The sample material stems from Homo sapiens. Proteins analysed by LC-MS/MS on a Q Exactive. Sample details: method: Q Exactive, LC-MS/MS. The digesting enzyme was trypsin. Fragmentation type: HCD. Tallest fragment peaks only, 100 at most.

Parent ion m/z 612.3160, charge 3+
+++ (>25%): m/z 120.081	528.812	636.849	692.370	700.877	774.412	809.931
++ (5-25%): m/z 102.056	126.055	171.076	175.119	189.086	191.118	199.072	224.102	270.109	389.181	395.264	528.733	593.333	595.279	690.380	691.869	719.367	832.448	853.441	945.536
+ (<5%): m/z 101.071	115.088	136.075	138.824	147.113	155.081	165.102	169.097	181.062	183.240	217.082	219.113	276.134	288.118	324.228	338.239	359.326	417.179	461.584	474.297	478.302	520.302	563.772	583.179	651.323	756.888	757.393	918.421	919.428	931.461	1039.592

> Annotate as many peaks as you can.
Imm-F	120.081
y11 2+	636.849
y9 2+	528.812
y12 2+	700.877
y13 2+	774.412
y12-NH3 2+	692.370
y14 2+	809.931
b2-H2O	199.072
y15 2+	853.441
y1	175.119
a2	189.086
y12-H2O 2+	691.869
y10 2+	593.333
int AF-CO	191.118
b3-H2O	270.109
a1	102.056
y6	690.380
int FQ	276.134
b4-H2O	417.179
b3	288.118
Imm-Q	101.071
b2	217.082
y9-NH3	1039.592
int AF	219.113
y9-NH3 2+	520.302

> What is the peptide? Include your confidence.
ESAFQSEPRISESLVR
Confidence in the match: high, 99%

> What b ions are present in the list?
b2 and b3.

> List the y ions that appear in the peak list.
y1, y6, y9, y10, y11, y12, y13, y14 and y15.